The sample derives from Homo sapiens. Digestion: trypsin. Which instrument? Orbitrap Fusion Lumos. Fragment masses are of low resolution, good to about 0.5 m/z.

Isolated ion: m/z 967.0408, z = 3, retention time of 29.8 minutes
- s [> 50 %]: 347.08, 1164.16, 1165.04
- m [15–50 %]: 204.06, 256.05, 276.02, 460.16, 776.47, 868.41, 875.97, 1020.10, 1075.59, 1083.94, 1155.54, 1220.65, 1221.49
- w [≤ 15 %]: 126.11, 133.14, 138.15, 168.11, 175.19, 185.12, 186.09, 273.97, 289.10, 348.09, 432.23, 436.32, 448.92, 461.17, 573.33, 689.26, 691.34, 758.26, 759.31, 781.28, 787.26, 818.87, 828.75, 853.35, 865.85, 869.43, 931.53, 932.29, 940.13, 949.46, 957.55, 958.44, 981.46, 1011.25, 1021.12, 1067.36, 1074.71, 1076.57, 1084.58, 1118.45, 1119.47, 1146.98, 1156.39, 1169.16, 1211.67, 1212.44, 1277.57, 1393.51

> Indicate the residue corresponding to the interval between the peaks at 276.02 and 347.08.
Observed 71.06, residue mass 71.04, matched to alanine (A).

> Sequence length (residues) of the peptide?
It has 24 residues.

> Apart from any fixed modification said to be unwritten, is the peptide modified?
Yes. Reportable: carbamidomethylation on C2, carbamidomethylation on C6, carbamidomethylation on C8, carbamidomethylation on C14, carbamidomethylation on C21 and carbamidomethylation on C23.

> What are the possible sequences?
DC[Carbamidomethyl]ALIC[Carbamidomethyl]QC[Carbamidomethyl]QNGADC[Carbamidomethyl]DHISGQC[Carbamidomethyl]TC[Carbamidomethyl]R, probability 0.99

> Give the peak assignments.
{"1164.16": "y19^2", "347.08": "b3", "460.16": "b4", "868.41": "y7", "1220.65": "y20^2", "1020.10": "y17^2", "1083.94": "y18^2", "276.02": "b2", "875.97": "y15^2", "776.47": "y19^3", "818.87": "y14^2", "1118.45": "y9", "940.13": "y16^2", "869.43": "y7 13C", "781.28": "y6", "1119.47": "y9 13C", "981.46": "y8", "1393.51": "y11", "461.17": "b4 13C", "1211.67": "y20-H2O^2", "573.33": "b5", "175.19": "y1", "168.11": "y2^2", "436.32": "y3"}